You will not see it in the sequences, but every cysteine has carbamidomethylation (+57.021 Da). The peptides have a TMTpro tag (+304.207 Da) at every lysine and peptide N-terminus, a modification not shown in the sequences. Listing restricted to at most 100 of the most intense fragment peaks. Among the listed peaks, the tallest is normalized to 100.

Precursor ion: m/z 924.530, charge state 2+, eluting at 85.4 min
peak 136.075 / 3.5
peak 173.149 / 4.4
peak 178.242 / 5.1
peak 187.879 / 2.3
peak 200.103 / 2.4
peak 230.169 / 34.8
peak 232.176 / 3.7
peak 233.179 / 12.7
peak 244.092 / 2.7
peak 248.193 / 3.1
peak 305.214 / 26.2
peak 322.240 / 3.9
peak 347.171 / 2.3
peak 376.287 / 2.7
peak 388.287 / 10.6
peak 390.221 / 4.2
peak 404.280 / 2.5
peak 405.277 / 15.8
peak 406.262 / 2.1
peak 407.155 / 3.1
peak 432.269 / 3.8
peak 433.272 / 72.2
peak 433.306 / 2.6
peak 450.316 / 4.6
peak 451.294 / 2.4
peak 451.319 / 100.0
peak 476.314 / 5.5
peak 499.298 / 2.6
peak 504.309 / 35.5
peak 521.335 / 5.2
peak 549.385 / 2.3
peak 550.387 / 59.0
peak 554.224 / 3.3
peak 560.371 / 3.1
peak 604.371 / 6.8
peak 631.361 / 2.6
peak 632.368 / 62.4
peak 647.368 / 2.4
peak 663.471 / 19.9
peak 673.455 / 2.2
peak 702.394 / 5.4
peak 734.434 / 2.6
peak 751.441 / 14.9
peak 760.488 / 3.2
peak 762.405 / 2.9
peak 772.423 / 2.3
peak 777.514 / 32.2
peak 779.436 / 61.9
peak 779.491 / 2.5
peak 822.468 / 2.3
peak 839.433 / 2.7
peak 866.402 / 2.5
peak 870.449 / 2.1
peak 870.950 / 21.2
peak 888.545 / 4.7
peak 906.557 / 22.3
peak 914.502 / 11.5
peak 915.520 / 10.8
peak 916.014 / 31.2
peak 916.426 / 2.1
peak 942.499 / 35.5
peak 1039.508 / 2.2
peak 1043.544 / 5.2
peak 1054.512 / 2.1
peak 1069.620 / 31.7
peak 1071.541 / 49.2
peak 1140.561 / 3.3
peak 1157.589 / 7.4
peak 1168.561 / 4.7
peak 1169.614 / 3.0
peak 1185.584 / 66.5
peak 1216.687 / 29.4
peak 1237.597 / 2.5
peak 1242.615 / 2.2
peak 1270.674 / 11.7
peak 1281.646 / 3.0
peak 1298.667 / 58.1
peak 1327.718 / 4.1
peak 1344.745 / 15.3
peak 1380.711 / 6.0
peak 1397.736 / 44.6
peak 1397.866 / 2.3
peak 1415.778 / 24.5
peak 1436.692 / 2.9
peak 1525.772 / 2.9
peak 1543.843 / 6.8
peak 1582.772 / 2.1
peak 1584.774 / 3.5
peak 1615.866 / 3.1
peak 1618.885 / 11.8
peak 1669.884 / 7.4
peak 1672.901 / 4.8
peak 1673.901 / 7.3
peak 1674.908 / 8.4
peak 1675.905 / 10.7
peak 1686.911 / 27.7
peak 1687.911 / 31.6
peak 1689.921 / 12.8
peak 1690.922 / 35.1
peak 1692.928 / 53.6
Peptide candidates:
  QAQFYENIVK [firm, 99%]
Modifications: only the fixed ones
Theoretical neutral mass: 1847.0438 Da
Explained intensity: 71%
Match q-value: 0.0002
Species: Homo sapiens
Neutral mass: 1847.045 Da
Labelled peaks:
451.319,y1
550.387,y2
663.471,y3
777.514,y4
906.557,y5
1069.620,y6
1216.687,y7
1344.745,y8
1415.778,y9
433.272,b1
504.309,b2
632.368,b3
779.436,b4
942.499,b5
1071.541,b6
1185.584,b7
1298.667,b8
1397.736,b9
433.306,y1-H2O
760.488,y4-NH3
888.545,y5-H2O
1327.718,y8-NH3
762.405,b4-NH3
1054.512,b6-NH3
1168.561,b7-NH3
1281.646,b8-NH3
1380.711,b9-NH3
405.277,a1
476.314,a2
604.371,a3
751.441,a4
914.502,a5
1043.544,a6
1157.589,a7
1270.674,a8
915.520,p-H2O++
916.014,p-NH3++
200.103,int(AQ)
244.092,int(EN)
347.171,int(AQF)
407.155,int(YEN)
554.224,int(FYEN)
136.075,imm. Y
305.214,tag ion

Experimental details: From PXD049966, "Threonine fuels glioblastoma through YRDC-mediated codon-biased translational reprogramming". The specimen is from Homo sapiens. Recorded for this sample: strain: GSC456; material: glioblastoma stem cells; health: glioblastoma; fraction: 04. Digestion of the proteins employed trypsin. Acquisition details: instrument Orbitrap Fusion Lumos, fragmentation HCD.